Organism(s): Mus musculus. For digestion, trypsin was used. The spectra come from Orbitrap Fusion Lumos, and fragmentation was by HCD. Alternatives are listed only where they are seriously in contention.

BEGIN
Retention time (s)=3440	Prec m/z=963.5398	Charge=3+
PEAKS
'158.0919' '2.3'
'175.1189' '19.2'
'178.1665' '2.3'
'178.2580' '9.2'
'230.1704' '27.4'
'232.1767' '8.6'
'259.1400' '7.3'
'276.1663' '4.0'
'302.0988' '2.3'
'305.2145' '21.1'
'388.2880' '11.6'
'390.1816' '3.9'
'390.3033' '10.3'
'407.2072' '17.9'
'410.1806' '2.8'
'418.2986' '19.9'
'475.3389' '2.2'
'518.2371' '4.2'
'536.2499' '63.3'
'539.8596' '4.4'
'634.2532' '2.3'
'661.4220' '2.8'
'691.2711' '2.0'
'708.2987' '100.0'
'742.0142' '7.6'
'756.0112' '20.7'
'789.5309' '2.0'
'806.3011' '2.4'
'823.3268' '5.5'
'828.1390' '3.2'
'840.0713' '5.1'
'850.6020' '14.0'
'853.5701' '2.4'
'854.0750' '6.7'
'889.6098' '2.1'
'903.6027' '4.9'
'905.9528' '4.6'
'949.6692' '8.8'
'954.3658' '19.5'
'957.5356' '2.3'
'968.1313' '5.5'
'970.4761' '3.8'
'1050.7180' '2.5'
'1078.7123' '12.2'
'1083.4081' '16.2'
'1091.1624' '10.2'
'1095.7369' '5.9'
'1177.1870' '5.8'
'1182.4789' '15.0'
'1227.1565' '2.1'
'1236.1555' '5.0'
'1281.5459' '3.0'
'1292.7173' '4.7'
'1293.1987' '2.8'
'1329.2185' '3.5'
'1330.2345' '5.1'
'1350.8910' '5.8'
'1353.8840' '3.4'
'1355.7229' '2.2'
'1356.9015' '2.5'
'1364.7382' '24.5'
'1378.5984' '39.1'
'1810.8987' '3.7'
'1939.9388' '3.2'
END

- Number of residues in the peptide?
  17 residues.

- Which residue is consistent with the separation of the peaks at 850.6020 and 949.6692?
  The step is 99.0672; valine (V) has residue mass 99.0684 and matches it.

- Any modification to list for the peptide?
  Yes, it is modified: a TMTpro tag on the N-terminus, a TMTpro tag on K2 and a TMTpro tag on K5.

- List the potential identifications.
  [+304.2071]-IK[+304.2071]VEK[+304.2071]PVVEMDGDEMTR
Confidence in the match: 0.99

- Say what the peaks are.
  175.1189 is y1 | 276.1663 is y2 | 407.2072 is y3 | 536.2499 is y4 | 708.2987 is y6 | 823.3268 is y7 | 954.3658 is y8 | 1083.4081 is y9 | 1182.4789 is y10 | 1281.5459 is y11 | 1378.5984 is y12 | 1810.8987 is y13 | 905.9528 is y13^2+ | 1939.9388 is y14 | 970.4761 is y14^2+ | 1236.1555 is y16^2+ | 418.2986 is b1 | 850.6020 is b2 | 949.6692 is b3 | 475.3389 is b3^2+ | 1078.7123 is b4 | 539.8596 is b4^2+ | 756.0112 is b5^2+ | 854.0750 is b7^2+ | 903.6027 is b8^2+ | 968.1313 is b9^2+ | 1091.1624 is b11^2+ | 1177.1870 is b13^2+ | 158.0919 is y1-NH3 | 259.1400 is y2-NH3 | 390.1816 is y3-NH3 | 518.2371 is y4-H2O | 634.2532 is y5-NH3 | 691.2711 is y6-NH3 | 806.3011 is y7-NH3 | 1227.1565 is y16-H2O^2+ | 390.3033 is a1 | 1050.7180 is a4 | 957.5356 is precursor-H2O^3+ | 302.0988 is int. GDE | 661.4220 is int. K[+304.2071]VE | 305.2145 is whole tag

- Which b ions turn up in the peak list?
  b1, b2, b3, b4, b5, b7, b8, b9, b11 and b13.